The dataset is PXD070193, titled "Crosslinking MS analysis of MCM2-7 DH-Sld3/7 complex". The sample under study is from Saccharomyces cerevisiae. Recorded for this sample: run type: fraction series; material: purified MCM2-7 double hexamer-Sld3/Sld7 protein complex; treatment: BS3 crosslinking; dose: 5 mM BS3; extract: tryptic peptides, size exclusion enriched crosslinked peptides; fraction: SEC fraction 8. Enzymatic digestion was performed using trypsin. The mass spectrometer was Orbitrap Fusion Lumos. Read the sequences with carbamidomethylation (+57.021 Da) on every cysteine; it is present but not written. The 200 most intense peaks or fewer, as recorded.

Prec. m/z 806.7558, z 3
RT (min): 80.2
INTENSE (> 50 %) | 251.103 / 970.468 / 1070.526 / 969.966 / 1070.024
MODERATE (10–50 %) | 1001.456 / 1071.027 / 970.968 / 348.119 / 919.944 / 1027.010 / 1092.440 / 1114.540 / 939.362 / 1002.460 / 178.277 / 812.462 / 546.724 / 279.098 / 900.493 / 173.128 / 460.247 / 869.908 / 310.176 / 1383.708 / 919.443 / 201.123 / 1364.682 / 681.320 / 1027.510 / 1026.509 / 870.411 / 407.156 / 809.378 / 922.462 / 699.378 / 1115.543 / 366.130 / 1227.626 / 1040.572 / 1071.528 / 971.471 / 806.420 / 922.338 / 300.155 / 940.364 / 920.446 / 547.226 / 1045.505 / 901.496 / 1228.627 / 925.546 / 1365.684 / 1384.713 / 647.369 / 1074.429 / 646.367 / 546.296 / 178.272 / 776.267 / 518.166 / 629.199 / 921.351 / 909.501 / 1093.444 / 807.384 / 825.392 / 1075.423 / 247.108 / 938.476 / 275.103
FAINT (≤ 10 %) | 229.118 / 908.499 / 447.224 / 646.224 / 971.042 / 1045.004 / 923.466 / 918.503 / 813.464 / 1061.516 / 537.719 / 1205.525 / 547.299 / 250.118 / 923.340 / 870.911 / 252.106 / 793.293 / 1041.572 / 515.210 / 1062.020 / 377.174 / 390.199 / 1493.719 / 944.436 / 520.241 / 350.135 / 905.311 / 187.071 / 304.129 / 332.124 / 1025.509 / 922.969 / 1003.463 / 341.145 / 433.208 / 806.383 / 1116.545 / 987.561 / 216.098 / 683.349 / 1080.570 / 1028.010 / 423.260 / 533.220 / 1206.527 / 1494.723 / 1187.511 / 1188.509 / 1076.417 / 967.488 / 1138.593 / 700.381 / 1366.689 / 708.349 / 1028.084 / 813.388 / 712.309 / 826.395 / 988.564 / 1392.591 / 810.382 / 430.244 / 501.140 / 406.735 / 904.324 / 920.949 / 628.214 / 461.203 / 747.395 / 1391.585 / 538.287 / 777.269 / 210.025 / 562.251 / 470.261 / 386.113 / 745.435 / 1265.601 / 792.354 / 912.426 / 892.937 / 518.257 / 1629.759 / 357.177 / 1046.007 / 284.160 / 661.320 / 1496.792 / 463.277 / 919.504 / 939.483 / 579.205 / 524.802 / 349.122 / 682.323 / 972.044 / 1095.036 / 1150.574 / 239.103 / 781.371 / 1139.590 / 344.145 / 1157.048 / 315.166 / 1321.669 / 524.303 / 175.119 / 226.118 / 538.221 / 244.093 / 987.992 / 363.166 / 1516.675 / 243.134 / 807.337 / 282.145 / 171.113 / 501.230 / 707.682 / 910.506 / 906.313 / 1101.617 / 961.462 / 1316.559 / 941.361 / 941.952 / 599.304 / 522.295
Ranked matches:
#1 RELNSVIIDLDDILQYQNEK - 0.90
Modifications: none
Precursor mass error: +0.7 ppm
Intensity explained: 11%
Source protein: DNA replication licensing factor MCM7 (MCM7, P38132)
Residues: 73-92
Termini: one end was not made by the enzyme
Order not fixed by the main ion series: R1-V6, N18-K20
Annotated peaks: 390.199 y3, 406.735 b7++, 463.277 b8++, 501.230 y4-NH3, 518.257 y4, 681.320 y5, 682.323 y5 13C, 683.349 b12-H2O++, 699.378 b6, 700.381 b6 13C, 792.354 y6-NH3, 809.378 y6, 810.382 y6 13C, 812.462 b7, 813.464 b7 13C, 922.462 y7, 923.466 y7 13C, 925.546 b8, 1040.572 b9, 1041.572 b9 13C, 1150.574 y9, 1265.601 y10, 1383.708 b12, 1384.713 b12 13C, 1493.719 y12, 1494.723 y12 13C, 1496.792 b13